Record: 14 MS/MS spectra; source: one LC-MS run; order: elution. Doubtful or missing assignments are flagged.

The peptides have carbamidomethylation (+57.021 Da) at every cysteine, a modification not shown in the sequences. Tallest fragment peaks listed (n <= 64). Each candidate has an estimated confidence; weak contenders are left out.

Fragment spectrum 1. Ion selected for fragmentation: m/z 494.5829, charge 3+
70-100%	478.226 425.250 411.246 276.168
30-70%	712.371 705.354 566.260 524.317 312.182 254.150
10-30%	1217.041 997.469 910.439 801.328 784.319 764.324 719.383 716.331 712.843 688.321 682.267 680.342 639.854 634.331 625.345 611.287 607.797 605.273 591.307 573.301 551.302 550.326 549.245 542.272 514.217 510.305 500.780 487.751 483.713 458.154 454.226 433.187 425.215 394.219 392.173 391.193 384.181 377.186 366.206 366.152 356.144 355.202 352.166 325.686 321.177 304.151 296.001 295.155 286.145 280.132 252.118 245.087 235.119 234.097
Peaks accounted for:
276.168: y2 +TR
391.193: y3 +D
478.226: y4 +S
591.307: y5 +L
705.354: y6 +N
680.342: b7
573.301: y5-18
688.321: y6-17
Sequence: IPHSSSAPNLSDTR (confidence 90%)
Calculated mass: 1480.7270 Da; Precursor mass error: -0.1 ppm

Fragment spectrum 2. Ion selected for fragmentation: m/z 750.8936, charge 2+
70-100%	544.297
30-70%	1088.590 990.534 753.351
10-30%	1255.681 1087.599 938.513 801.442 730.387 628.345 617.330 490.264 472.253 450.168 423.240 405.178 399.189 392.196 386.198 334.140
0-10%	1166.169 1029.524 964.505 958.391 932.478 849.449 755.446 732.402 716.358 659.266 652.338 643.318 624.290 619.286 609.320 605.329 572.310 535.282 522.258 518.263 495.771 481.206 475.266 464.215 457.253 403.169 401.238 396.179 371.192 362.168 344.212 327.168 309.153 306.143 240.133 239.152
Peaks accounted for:
423.240: y3 +FTR
652.338: y6 +AGT
990.534: y9 +PLQ
495.771: y9(2+)
1087.599: y10 +P
544.297: y10(2+)
1255.681: y12 +PA
628.345: y12(2+)
849.449: b9
240.133: int(APA)
306.143: int(GTF)
327.168: int(SAPA)
Sequence: SSAPAPPLQAGTFTR (confidence 90%)
Calculated mass: 1499.7732 Da; Precursor mass error: -0.4 ppm

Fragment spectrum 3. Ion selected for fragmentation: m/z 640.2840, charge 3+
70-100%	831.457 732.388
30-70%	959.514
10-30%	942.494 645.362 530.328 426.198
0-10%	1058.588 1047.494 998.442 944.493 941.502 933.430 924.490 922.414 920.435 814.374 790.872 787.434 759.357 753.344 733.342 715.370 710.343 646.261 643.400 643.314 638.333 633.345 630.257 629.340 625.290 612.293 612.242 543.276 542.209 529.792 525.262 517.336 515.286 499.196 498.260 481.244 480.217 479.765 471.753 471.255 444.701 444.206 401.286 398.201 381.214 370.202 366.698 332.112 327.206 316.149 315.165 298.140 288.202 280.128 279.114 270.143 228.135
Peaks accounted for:
381.214: y3 +FSK
753.344: y6 +ENE
279.114: b2 +FM
646.261: b5 +ETH
759.357: b6 +I
922.414: b7 +Y
933.430: y8-64
Sequence: FMETHIYPM[+15.9949]ENEFSK (confidence 90%)
Calculated mass: 1917.8277 Da; Precursor mass error: +1.3 ppm

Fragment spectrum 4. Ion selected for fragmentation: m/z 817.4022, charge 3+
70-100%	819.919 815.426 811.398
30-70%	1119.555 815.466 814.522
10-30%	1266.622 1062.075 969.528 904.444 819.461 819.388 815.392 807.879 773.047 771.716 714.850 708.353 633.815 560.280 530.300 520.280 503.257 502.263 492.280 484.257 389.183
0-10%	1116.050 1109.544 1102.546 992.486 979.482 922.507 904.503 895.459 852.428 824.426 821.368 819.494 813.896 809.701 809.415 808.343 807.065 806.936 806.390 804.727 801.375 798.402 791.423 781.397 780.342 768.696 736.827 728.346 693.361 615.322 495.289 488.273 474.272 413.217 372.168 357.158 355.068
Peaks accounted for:
771.716: y21(3+)
809.415: b7
922.507: b8 +L
530.300: b9(2+) +H
979.482: b17(2+)
791.423: b7-18
904.503: b8-18
615.322: b11-18(2+)
811.398: precursor-18(3+)
Sequence: HPNILSFLHSTEVETHDGSTTK (confidence 60%)

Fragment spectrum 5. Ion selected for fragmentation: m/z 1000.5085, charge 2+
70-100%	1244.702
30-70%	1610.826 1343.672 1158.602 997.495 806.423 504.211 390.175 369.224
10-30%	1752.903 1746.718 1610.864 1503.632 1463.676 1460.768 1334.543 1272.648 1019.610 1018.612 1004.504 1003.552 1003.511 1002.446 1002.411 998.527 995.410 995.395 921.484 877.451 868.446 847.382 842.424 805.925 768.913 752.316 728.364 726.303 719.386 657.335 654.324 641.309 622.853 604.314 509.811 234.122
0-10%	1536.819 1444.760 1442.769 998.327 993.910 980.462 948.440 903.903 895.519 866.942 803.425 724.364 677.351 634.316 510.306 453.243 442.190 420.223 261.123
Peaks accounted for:
634.316: y6
1158.602: y11
1272.648: y12 +N
1343.672: y13 +A
1442.769: y14 +V
1610.826: y16 +PA
805.925: y16(2+)
390.175: b3 +NFQ
657.335: b6 +PAV
728.364: b7 +A
842.424: b8 +N
234.122: a2
453.243: int(PAVAN)
806.423: y16(2+) M+1
Sequence: NFQPAVANPNSLITDSSPK (confidence 90%)
Calculated mass: 1999.0011 Da; Precursor mass error: +0.7 ppm

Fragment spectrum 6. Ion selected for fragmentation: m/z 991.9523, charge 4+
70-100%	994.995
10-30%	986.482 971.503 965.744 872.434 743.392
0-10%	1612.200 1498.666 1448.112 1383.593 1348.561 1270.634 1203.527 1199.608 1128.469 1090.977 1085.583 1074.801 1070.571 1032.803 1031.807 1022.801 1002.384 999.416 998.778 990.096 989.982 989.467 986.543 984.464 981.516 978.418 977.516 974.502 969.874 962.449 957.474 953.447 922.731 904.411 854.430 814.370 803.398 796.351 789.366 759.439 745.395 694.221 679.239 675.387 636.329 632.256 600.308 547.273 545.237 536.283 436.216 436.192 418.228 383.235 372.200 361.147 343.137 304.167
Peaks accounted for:
418.228: y4
547.273: y5 +E
743.392: y7 +PV
372.200: y7(2+)
872.434: y8 +E
971.503: y9 +V
1070.571: y10 +V
1199.608: y11 +E
600.308: y11(2+)
361.147: b3 +WSS
814.370: b7
1383.593: b24(2+)
922.731: b24(3+)
1448.112: b25(2+) +E
965.744: b25(3+)
1074.801: b28(3+) +VVE
854.430: y8-18
343.137: b3-18
Sequence: WSSPEVQPQQQQM[+15.9949]AHSHDAETFEAEVVEPVEVDGK (confidence 90%)
Calculated mass: 3963.7857 Da; Precursor mass error: -1.4 ppm

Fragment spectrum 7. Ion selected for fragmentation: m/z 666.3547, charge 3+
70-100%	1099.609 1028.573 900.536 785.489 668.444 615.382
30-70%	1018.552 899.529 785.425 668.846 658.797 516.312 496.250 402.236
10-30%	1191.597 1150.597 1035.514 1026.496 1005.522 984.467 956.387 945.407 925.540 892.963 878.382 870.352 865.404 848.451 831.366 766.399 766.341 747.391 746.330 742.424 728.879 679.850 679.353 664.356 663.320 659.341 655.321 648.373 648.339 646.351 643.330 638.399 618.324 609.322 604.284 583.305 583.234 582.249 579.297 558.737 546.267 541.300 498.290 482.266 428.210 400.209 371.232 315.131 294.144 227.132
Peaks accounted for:
646.351: y7
747.391: y8 +T
1018.552: y11 +GLT
679.353: y14(2+) +AHM
728.879: y15(2+) +V
785.425: y16(2+) +I
315.131: b4
428.210: b5 +I
541.300: b6 +I
848.451: b9 +VAH
371.232: y4-17
679.850: y14(2+) M+1
Sequence: AGADIIVAHMGLTTSGNIGAK (confidence 90%)
Calculated mass: 1996.0412 Da; Precursor mass error: +0.6 ppm

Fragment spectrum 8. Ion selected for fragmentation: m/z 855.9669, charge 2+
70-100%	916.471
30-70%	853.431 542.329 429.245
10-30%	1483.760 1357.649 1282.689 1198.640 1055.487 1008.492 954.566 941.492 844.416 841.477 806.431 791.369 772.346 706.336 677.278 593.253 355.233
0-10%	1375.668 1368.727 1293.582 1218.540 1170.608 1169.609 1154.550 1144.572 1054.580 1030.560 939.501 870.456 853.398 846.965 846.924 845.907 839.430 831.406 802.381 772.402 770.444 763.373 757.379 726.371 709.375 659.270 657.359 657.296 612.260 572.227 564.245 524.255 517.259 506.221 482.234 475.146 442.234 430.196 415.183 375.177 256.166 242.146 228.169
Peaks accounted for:
429.245: y4
542.329: y5 +I
657.359: y6 +D
770.444: y7 +L
841.477: y8 +A
954.566: y9 +L
1198.640: y11 +ED
1368.727: y13 +GL
1483.760: y14 +D
806.431: y15(2+) +K
228.169: b2 +VK
757.379: b7
870.456: b8 +L
941.492: b9 +A
1054.580: b10 +L
1169.609: b11 +D
1282.689: b12 +I
853.431: b8-17
846.965: precursor-18(2+)
415.183: int(DGLE)
1170.608: b11 M+1
Sequence: VKDGLEDLALDIPNAK (confidence 99%)
Calculated mass: 1709.9200 Da; Precursor mass error: -0.4 ppm

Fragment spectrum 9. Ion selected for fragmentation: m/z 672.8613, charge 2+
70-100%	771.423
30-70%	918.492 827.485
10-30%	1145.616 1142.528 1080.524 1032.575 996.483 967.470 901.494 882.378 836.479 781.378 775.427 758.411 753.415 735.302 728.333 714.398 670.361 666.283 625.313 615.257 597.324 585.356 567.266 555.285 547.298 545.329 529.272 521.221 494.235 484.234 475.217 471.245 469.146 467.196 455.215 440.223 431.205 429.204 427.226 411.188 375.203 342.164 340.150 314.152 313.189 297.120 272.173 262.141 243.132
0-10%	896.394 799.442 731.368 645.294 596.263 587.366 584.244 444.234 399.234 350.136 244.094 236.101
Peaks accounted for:
545.329: y5
771.423: y7 +PE
918.492: y8 +F
1145.616: y10 +NL
427.226: b4
753.415: y7-18
297.120: b3-17
399.234: a4
375.203: int(NLF)
455.215: int(PELD)
Sequence: AQNLFPELDGLK (confidence 90%)
Calculated mass: 1343.7085 Da; Precursor mass error: -0.3 ppm

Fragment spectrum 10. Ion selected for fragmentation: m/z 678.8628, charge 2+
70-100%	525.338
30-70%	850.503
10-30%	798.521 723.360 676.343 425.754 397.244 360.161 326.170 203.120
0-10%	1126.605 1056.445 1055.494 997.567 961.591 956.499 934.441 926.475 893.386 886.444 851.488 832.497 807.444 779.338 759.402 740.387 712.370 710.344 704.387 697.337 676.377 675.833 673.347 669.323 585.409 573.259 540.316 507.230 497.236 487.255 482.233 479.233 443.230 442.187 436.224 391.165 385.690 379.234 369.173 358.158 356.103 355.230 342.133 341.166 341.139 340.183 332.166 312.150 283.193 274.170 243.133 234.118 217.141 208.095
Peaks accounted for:
525.338: y5
850.503: y8 +PLD
425.754: y8(2+)
997.567: y9 +F
1126.605: y10 +E
360.161: b3 +MVE
507.230: b4 +F
832.497: y8-18
203.120: a2
332.166: a3
479.233: a4
326.170: int(PLD)
379.234: int(PPLA)
487.255: int(EFPL)
Sequence: MVEFPLDPPLAK (confidence 90%)
Calculated mass: 1355.7159 Da; Precursor mass error: -3.6 ppm

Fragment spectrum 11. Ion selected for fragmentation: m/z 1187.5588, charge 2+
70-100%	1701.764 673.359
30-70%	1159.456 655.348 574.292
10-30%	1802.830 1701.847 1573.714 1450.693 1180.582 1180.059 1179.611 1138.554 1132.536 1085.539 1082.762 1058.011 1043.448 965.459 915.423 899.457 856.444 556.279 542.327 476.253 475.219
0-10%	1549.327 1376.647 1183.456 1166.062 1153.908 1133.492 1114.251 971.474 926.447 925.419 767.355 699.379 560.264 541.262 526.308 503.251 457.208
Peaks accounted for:
767.355: y7
925.419: y9 +SA
1701.764: y16
475.219: b4
574.292: b5 +V
673.359: b6 +V
457.208: b4-18
556.279: b5-18
655.348: b6-18
Sequence: EMTIVVPDSSNIYSAFGEAESK (confidence 60%)

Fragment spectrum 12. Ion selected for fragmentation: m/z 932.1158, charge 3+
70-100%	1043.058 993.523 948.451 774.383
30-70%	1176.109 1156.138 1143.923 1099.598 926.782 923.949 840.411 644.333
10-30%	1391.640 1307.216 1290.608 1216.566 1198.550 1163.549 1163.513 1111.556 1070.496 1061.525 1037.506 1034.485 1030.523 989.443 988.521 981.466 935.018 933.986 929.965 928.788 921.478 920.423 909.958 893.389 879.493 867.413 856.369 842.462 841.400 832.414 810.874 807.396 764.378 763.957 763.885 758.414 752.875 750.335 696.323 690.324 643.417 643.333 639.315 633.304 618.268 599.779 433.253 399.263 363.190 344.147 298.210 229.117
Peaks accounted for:
363.190: y3 +SEK
948.451: y8
1061.525: y9 +I
1290.608: y11 +DN
433.253: b3 +RLY
774.383: b6 +PDE
1034.485: b8 +PY
1163.549: b9 +E
1391.640: b11 +LD
696.323: b11(2+)
752.875: b12(2+) +L
867.413: b14(2+) +DN
923.949: b15(2+) +I
981.466: b16(2+) +D
1216.566: b20(2+)
807.396: y14-18(2+)
344.147: int(DLD)
Sequence: RLYPDEPYELDLDNIDLEDISEK (confidence 90%)
Calculated mass: 2793.3233 Da; Precursor mass error: +0.8 ppm

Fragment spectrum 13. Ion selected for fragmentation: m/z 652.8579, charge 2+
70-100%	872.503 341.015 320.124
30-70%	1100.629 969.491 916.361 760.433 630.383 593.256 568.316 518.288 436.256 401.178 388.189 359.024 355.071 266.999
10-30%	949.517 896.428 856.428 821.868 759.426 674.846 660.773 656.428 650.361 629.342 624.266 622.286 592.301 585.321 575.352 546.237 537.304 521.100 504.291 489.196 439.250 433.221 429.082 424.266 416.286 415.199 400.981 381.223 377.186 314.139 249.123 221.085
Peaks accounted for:
630.383: y6
759.426: y7 +E
872.503: y8 +L
1100.629: y10 +DI
320.124: b3 +GFD
415.199: b4-18
Sequence: GFDILEGLIAEK (confidence 90%)
Calculated mass: 1303.7024 Da; Precursor mass error: -0.9 ppm

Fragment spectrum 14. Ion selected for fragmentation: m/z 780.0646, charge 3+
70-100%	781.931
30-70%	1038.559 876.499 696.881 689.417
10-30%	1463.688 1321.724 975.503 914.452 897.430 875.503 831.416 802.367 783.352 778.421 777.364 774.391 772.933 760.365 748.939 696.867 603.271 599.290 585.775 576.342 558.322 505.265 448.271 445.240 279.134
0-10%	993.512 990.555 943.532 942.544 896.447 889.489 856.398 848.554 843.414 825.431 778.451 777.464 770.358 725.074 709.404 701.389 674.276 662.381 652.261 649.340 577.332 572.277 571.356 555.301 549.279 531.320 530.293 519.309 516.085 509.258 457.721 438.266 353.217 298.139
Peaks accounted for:
448.271: y4
576.342: y5 +Q
689.417: y6 +L
875.503: y7 +W
1038.559: y8 +Y
555.301: y9(2+) +A
914.452: b8
457.721: b8(2+)
1463.688: b13
558.322: y5-18
783.352: b7-18
896.447: b8-18
897.430: b8-17
505.265: b9-18(2+)
774.391: precursor-17(3+)
Sequence: EADDKELLLDSAYWLQTLSK (confidence 90%)
Calculated mass: 2337.1740 Da; Precursor mass error: -0.9 ppm

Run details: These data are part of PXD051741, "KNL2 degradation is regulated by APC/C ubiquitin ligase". In terms of species, the sample is from Arabidopsis thaliana. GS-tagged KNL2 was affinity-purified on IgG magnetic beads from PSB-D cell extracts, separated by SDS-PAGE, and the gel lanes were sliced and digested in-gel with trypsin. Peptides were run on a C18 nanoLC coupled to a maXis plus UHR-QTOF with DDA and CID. Conditions of this sample: extract: IgG bead affinity purification, in-gel tryptic digest. The digestion used trypsin. Recorded on maXis.